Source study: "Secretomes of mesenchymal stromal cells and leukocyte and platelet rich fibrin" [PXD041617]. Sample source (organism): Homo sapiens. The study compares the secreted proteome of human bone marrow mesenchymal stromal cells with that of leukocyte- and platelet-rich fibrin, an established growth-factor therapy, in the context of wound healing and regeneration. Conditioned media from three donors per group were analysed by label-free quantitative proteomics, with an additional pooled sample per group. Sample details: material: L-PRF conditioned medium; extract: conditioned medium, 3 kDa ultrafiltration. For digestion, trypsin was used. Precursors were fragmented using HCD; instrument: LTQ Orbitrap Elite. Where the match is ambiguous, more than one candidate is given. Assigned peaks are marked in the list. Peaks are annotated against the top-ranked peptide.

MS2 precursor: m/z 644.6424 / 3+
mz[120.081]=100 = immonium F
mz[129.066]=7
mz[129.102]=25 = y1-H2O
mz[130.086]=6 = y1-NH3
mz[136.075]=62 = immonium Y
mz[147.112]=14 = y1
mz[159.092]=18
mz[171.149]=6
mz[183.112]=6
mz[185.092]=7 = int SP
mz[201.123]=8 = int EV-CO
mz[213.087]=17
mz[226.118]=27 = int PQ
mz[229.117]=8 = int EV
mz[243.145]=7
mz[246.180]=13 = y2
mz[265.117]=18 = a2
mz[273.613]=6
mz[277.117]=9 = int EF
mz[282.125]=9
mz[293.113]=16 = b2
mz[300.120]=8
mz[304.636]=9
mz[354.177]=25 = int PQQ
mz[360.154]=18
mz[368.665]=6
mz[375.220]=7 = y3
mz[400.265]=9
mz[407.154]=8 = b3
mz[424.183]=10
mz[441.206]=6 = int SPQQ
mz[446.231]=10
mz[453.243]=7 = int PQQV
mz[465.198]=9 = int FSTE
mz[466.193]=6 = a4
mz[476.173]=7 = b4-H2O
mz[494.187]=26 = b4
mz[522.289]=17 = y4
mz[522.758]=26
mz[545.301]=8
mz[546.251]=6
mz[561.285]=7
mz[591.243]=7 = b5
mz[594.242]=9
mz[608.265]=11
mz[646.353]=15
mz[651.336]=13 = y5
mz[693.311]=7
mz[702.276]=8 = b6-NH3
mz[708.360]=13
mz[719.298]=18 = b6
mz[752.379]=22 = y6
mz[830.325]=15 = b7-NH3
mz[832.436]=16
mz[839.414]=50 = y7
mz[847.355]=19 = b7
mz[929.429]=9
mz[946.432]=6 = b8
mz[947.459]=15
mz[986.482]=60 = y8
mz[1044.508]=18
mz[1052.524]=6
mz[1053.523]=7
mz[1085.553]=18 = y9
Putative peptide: YENSPQQVFSTEFEVK
Match confidence: 99%
Alternative assignments: none in contention
PTMs: none
Chemical formula: C87H126N20O30
Monoisotopic mass: 1930.8949 Da
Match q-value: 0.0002
From protein: Complement C3 (C3, P01024)
Protein positions: 210-225
Precursor neutral mass: 1930.905 Da
Peptide ends: one end was not made by the enzyme
Order taken from the database: Y1-E2